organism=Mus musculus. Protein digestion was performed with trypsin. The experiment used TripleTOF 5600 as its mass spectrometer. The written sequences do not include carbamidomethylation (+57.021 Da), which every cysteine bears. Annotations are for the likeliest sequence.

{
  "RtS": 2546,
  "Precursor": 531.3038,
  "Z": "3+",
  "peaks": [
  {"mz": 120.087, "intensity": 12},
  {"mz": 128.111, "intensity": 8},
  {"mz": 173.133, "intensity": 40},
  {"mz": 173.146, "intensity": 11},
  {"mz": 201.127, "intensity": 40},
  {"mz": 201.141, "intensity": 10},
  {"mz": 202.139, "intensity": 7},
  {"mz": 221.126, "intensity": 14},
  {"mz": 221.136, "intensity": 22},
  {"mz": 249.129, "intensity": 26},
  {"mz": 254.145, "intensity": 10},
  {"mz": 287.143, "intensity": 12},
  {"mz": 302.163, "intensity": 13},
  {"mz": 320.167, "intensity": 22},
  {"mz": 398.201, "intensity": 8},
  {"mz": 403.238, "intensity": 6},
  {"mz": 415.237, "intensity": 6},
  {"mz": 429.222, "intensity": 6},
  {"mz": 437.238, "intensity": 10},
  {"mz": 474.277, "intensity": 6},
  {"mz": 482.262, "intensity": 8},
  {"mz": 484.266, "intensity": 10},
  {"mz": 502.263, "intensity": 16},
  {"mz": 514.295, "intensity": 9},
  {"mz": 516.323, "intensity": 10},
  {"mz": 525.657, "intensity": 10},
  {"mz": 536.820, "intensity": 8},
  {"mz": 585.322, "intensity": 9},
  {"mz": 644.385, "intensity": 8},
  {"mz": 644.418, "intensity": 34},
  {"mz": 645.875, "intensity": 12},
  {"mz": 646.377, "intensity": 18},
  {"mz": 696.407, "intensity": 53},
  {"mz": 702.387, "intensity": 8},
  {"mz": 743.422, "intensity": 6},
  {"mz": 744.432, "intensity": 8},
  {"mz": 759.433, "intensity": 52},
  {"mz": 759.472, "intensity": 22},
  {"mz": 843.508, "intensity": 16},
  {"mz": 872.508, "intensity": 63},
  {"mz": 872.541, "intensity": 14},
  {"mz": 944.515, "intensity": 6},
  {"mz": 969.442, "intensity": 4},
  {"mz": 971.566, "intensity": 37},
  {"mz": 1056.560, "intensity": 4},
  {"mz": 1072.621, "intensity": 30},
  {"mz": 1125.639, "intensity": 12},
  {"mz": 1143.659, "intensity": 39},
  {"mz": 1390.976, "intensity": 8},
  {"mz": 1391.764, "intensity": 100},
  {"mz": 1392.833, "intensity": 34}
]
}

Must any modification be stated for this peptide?
No.

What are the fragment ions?
  644.42 y5+
  759.43 y6+
  872.51 y7+
  1072.62 y9+
  536.82 y9++
  1143.66 y10+
  645.88 y11++
  1391.76 y12+
  696.41 y12++
  415.24 y3-NH3+
  514.30 y4-NH3+
  502.26 b5-H2O+
  702.39 b7-H2O+
  646.38 y11++ isotope

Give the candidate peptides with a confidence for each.
TVTFATVIDIVREK
Posterior probability: 99%